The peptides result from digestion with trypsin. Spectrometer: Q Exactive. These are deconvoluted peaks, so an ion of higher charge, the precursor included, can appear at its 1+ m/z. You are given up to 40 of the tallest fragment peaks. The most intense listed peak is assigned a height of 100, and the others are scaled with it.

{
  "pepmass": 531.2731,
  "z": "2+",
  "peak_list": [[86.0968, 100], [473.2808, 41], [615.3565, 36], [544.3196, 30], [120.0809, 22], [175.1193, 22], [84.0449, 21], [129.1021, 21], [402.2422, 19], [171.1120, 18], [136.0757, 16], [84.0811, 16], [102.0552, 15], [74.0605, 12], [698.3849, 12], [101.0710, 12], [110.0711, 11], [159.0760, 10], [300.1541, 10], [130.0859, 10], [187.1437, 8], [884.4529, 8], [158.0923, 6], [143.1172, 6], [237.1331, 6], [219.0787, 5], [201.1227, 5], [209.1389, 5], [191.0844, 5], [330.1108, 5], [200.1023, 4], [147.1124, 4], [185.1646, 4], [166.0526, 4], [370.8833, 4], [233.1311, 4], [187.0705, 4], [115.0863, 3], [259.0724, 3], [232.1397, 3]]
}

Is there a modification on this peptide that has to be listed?
Yes, the peptide has oxidation on M4.

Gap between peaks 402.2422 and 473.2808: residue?
The gap equals 71.0386 and corresponds to alanine (A), which has a residue mass of 71.0371.

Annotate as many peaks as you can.
175.12 → y1
232.14 → y2
402.24 → y4
473.28 → y5
544.32 → y6
615.36 → y7
171.11 → b2
300.15 → b3
158.09 → y1-NH3
884.45 → y10-CH4SO
143.12 → a2
159.08 → internal GE-CO
187.07 → internal GE
191.08 → internal M[+15.9949]A-CO
200.10 → internal AAG
219.08 → internal M[+15.9949]A
84.04 → imm(E-H2O)
86.10 → imm(L/I)
102.06 → imm(E)

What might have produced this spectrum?
LGEM[+15.9949]AAAGLGR
Conf.: 99%

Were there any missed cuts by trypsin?
Zero.